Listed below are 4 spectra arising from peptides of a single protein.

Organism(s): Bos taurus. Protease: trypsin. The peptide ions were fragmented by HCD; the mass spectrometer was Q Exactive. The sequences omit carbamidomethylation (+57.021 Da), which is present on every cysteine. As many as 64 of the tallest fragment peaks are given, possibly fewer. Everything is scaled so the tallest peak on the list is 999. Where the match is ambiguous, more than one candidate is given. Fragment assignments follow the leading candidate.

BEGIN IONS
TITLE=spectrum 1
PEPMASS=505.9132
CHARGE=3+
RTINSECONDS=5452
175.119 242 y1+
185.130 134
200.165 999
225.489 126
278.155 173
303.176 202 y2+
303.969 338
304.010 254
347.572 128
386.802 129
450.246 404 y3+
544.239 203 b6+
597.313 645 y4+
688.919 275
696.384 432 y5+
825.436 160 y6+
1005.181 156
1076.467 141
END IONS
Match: LGSGNDFEVFFQR
Probability correct: 0.99

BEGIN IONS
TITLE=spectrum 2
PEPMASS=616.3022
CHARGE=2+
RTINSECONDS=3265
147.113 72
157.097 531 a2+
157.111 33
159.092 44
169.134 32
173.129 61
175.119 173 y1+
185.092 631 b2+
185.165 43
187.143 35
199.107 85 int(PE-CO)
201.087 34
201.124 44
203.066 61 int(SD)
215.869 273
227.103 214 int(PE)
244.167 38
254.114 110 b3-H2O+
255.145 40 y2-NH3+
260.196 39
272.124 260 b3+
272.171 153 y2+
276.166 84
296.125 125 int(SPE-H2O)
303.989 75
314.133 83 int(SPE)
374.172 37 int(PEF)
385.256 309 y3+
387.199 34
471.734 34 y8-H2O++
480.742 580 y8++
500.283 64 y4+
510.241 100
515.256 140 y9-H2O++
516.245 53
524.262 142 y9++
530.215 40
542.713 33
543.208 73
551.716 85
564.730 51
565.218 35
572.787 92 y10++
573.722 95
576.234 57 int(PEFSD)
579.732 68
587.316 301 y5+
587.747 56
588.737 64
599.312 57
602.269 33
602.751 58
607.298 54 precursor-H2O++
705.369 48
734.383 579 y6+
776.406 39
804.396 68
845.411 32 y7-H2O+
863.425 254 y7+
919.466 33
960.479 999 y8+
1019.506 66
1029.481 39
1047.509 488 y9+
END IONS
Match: SPSPEFSDLPR
Probability correct: 0.99

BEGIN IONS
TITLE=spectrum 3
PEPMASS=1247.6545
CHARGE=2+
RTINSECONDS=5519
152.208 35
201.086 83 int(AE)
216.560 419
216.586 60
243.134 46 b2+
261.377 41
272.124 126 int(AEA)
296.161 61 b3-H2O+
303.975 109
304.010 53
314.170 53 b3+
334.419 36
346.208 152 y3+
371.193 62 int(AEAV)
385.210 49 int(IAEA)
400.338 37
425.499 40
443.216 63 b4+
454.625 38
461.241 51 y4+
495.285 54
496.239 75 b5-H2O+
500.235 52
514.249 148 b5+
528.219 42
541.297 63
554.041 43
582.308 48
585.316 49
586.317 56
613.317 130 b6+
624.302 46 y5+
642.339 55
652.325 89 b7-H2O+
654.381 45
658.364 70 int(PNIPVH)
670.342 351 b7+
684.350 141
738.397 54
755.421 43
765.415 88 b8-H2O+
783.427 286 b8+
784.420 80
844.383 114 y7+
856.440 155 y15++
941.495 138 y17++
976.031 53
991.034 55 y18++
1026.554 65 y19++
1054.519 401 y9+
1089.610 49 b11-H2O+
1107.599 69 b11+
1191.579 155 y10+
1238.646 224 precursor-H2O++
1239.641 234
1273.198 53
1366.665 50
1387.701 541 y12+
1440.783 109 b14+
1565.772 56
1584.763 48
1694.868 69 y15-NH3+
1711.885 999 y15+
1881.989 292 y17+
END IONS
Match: EIAEAVGLPNIPVHPIGYYDAQK
Probability correct: 0.99

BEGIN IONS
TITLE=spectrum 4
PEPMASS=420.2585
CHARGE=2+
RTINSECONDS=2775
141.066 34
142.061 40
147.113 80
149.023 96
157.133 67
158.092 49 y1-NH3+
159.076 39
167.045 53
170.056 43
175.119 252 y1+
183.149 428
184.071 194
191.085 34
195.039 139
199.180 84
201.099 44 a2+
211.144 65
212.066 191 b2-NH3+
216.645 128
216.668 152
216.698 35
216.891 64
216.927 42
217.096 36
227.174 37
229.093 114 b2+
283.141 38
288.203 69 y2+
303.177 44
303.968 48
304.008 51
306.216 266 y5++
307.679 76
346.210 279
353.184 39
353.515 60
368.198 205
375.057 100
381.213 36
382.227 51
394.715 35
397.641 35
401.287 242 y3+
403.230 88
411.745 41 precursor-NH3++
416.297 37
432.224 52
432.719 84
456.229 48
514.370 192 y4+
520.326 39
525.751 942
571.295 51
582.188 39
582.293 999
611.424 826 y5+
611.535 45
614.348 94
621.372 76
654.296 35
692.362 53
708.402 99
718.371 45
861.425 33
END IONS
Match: NNPILLR
Probability correct: 0.99

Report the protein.
glutamate carboxypeptidase II (FOLH1, F1MUP1).

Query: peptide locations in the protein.
EIAEAVGLPNIPVHPIGYYDAQK (286-308), SPSPEFSDLPR (505-515), LGSGNDFEVFFQR (519-531), NNPILLR (660-666).

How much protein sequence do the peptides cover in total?
Coverage: 54 of 754 residues, 7%.